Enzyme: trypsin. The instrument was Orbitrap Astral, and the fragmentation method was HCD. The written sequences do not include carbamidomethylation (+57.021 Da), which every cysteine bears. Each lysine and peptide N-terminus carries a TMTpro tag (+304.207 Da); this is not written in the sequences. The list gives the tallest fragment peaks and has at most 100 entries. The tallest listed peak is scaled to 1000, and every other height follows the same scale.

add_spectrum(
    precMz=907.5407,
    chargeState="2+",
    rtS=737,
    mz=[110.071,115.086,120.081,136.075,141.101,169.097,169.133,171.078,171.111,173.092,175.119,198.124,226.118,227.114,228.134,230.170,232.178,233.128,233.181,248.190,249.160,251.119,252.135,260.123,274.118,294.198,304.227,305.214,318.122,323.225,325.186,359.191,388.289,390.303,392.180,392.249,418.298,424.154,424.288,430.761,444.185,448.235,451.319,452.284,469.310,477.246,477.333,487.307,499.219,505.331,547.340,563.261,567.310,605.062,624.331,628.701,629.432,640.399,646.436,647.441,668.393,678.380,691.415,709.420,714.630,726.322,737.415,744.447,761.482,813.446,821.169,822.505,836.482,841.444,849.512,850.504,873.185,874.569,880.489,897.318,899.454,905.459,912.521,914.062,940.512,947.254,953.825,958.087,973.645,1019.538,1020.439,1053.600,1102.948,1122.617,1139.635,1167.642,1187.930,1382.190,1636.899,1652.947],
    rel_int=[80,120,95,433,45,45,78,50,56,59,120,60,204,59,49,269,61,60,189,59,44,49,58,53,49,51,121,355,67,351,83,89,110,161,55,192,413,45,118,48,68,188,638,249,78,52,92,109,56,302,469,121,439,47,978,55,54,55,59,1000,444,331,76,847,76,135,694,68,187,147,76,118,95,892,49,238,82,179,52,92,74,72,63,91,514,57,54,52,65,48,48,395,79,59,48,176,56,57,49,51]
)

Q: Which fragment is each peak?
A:
y1: 451.319
y3: 647.441
y4: 761.482
y5: 874.569
b1: 418.298
b2: 547.340
b3: 678.380
b4: 841.444
b5: 940.512
b6: 1053.600
b7: 1167.642
y3-H2O: 629.432
a1: 390.303
a4: 813.446
a5: 912.521
LNP internal: 325.186
EMY internal: 424.154
Y immonium: 136.075
intact tag: 305.214

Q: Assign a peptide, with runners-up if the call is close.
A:
1. LEMYVLNPVK 99%

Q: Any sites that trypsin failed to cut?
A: No site was missed.